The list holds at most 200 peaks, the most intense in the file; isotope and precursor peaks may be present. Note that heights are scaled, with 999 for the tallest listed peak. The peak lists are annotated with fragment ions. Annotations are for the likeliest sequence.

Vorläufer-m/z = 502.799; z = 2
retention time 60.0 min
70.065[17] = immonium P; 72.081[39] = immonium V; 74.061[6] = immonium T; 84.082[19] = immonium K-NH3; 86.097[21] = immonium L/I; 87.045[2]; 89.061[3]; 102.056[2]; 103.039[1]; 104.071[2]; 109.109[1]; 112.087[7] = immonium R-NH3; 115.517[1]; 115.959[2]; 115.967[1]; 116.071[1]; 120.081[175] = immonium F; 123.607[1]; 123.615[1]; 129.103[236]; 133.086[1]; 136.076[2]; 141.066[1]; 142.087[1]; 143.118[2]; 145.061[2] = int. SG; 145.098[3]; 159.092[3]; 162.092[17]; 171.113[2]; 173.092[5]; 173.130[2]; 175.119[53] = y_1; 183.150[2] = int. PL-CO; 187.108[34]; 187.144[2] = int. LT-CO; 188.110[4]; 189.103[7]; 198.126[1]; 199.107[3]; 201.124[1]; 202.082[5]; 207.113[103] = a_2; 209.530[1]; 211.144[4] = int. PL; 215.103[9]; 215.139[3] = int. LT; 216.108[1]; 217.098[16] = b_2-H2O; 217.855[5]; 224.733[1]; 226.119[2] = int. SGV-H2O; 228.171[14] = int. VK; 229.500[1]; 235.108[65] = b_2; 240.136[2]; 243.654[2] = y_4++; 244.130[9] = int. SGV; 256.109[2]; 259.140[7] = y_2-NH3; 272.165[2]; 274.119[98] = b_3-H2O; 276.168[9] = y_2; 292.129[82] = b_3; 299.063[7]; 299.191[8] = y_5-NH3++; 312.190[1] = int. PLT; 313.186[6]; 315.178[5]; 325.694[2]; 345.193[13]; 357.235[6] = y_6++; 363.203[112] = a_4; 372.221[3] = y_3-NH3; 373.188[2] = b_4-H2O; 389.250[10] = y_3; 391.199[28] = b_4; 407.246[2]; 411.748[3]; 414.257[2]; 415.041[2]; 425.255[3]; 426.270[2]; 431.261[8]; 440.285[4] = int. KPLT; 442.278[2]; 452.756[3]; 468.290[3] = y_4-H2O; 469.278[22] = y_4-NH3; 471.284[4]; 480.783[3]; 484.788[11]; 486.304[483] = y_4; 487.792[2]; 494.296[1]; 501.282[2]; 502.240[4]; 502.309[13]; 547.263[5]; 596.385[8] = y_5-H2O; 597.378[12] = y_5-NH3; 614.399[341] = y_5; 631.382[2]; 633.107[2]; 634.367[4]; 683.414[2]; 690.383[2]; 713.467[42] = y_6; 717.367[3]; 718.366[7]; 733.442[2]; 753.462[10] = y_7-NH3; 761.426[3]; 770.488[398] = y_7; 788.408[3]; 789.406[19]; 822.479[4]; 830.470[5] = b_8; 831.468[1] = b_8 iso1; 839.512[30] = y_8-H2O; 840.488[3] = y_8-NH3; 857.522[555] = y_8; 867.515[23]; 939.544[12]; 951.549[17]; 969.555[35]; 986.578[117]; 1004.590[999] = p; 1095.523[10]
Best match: FSGVKPLTR
Match confidence: near certain
Modified residues: none
Molecular formula: C46H77N13O12
Backbone bonds with an ion: 8 of 8
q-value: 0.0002
Source protein: WASH complex subunit 5 (WASHC5, Q12768)
Organism: Homo sapiens
Order taken from the database: none

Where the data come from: The sample under study is from Homo sapiens. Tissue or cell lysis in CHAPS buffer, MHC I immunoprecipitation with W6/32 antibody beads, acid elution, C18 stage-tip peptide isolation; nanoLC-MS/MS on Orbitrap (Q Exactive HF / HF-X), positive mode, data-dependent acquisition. Sample conditions: extract: MHC class I immunoprecipitated peptides. Undigested sample; no protease applied.